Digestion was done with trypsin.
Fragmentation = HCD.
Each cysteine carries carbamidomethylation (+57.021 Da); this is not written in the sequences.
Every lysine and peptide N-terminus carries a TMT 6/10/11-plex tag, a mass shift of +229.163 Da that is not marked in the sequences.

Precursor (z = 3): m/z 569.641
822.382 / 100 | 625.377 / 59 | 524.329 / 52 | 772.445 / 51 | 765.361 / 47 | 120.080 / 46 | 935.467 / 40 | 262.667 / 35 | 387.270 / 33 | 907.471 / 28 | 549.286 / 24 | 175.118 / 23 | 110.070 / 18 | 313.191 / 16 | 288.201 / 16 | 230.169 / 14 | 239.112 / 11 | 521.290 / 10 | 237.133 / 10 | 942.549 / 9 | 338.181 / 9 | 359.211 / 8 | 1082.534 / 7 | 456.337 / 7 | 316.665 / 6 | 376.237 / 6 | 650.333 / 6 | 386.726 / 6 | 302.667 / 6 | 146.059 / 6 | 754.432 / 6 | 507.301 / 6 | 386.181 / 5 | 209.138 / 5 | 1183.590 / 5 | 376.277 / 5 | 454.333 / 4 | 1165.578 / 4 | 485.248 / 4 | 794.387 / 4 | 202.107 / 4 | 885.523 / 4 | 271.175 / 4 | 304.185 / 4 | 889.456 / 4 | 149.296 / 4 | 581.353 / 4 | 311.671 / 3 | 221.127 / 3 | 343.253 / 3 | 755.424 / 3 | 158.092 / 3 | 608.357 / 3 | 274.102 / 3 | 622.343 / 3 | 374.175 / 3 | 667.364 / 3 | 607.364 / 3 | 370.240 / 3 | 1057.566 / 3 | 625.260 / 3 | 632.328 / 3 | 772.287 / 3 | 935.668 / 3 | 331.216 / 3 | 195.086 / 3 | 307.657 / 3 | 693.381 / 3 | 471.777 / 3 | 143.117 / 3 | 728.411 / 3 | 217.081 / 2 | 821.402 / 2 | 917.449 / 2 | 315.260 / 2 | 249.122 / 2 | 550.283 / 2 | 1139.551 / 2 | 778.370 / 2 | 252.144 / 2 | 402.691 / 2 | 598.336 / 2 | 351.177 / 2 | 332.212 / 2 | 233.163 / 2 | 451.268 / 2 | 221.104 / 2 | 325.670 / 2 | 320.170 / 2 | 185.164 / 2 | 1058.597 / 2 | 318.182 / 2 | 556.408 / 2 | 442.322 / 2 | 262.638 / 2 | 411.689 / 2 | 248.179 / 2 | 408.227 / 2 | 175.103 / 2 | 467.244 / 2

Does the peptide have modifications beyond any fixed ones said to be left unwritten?
Yep: oxidation to kynurenine on W2.

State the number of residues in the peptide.
12 residues long.

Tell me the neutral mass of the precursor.
1705.901 Da; that is (m/z − 1.00728) times 3.

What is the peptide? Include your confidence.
{"EW[Trp->Kynurenin]TDGLFTHVLR": "90%"}

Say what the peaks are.
110.07 imm(H)
120.08 imm(F)
158.09 y1-NH3
175.12 y1
209.14 int. HV-CO
217.08 int. TD
221.10 int. TH-H2O
221.13 int. FT-CO
230.17 whole tag
237.13 int. HV
239.11 int. TH
249.12 int. FT
262.67 y4++
271.18 y2-NH3
274.10 int. TDG
288.20 y2
304.19 y5-H2O++
313.19 y5++
318.18 int. GLF
320.17 int. THV-H2O
331.22 a1
338.18 int. THV
359.21 b1
370.24 y3-NH3
386.18 int. FTH
386.73 y6++
387.27 y3
451.27 int. THVL
471.78 y8++
485.25 int. FTHV
507.30 y4-NH3
521.29 a2
524.33 y4
549.29 b2
607.36 y5-H2O
622.34 a3
625.38 y5
632.33 b3-H2O
650.33 b3
754.43 y6-H2O
755.42 y6-NH3
765.36 b4
772.45 y6
794.39 a5
822.38 b5
885.52 y7
907.47 a6
917.45 b6-H2O
935.47 b6
942.55 y8
1082.53 b7
1165.58 b8-H2O
1183.59 b8

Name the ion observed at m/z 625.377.
m/z 625.377 is y5: the last 5 residues (THVLR), charge 1+.